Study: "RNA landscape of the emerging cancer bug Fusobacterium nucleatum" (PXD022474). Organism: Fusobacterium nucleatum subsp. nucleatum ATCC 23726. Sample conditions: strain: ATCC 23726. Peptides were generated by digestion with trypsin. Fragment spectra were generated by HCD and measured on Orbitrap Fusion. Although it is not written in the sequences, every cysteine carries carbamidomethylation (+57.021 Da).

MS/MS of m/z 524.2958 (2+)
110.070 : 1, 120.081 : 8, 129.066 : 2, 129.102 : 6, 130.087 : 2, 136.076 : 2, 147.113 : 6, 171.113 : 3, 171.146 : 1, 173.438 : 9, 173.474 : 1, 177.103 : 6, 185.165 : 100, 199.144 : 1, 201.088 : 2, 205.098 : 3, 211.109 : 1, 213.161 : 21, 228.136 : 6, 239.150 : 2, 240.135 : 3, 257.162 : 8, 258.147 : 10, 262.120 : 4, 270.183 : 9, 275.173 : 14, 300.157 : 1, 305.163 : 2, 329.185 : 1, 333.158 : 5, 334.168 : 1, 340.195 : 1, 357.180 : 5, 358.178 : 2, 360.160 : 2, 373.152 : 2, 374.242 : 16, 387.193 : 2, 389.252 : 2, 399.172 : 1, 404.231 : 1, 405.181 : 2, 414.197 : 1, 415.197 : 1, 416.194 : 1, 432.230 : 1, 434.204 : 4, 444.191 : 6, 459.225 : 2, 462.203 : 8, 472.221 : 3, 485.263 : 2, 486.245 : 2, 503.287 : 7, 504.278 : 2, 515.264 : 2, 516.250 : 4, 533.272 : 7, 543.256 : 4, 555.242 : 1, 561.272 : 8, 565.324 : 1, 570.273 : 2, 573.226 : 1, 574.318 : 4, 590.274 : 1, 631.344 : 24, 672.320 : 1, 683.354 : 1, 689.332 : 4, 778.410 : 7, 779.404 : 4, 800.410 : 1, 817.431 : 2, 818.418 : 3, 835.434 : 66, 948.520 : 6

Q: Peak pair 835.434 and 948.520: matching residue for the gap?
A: The peaks are 113.086 apart, matching leucine or isoleucine (L/I) with residue mass 113.084.

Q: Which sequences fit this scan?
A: VIGFGAEVQK (0.99)

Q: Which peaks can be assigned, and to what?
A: 147.113 y1 | 275.173 y2 | 374.242 y3 | 503.287 y4 | 574.318 y5 | 631.344 y6 | 778.410 y7 | 835.434 y8 | 948.520 y9 | 213.161 b2 | 270.183 b3 | 129.102 y1-18 | 130.087 y1-17 | 257.162 y2-18 | 258.147 y2-17 | 817.431 y8-18 | 185.165 a2 | 129.066 GA internal | 171.113 IG internal | 177.103 GF-28 internal | 201.088 AE internal | 205.098 GF internal | 228.136 VQ internal | 262.120 GFG internal | 300.157 AEV internal | 333.158 GFGA internal | 357.180 EVQ internal | 405.181 FGAE internal | 120.081 imm. F

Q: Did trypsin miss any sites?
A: The peptide contains none.